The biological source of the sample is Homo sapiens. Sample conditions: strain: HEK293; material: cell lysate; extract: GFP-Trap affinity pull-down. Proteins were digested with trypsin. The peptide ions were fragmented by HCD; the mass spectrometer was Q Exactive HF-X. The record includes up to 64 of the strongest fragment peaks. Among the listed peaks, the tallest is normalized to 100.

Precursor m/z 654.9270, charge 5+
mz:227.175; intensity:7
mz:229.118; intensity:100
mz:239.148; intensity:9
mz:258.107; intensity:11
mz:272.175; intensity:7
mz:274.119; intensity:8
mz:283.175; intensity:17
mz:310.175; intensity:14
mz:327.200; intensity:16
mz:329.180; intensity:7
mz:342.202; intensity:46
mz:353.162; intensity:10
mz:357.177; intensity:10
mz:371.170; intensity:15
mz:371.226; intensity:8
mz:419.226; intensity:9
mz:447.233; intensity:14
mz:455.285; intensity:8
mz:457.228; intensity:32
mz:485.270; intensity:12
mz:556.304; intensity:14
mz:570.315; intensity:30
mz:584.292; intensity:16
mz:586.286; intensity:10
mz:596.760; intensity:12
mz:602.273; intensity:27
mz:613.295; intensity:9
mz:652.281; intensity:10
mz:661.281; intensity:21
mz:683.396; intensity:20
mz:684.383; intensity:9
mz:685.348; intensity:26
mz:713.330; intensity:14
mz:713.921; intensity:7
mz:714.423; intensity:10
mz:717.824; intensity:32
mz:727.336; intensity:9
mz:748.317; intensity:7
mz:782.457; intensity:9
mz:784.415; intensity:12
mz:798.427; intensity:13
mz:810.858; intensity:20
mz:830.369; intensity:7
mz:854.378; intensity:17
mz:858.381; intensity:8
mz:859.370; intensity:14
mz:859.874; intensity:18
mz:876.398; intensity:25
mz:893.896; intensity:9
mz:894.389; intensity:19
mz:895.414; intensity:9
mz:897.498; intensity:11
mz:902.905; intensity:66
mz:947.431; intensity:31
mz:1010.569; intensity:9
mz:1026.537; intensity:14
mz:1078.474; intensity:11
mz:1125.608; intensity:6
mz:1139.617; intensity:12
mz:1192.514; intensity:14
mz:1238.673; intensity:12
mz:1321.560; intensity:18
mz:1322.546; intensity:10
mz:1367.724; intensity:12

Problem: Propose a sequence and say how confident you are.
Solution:
  DLLDLLVEAKQEVPSWLENMAYEHHYK	near certain

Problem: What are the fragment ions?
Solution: 310.175: y2 +YK; 447.233: y3 +H; 584.292: y4 +H; 713.330: y5 +E; 876.398: y6 +Y; 947.431: y7 +A; 1078.474: y8 +M; 1192.514: y9 +N; 596.760: y9^2; 1321.560: y10 +E; 661.281: y10^2; 717.824: y11^2 +L; 810.858: y12^2 +W; 854.378: y13^2 +S; 902.905: y14^2 +P; 602.273: y14^3; 229.118: b2 +DL; 342.202: b3 +L; 457.228: b4 +D; 570.315: b5 +L; 683.396: b6 +L; 782.457: b7 +V; 1367.724: b12; 858.381: y6-18; 859.370: y6-17; 652.281: y10-18^2; 893.896: y14-18^2; 894.389: y14-17^2; 227.175: int LL; 258.107: int QE; 274.119: int SW; 329.180: int EAK; 353.162: int PSW-18; 357.177: int QEV; 371.170: int PSW; 455.285: int LLDL; 485.270: int KQEV; 613.295: int PSWLE; 727.336: int PSWLEN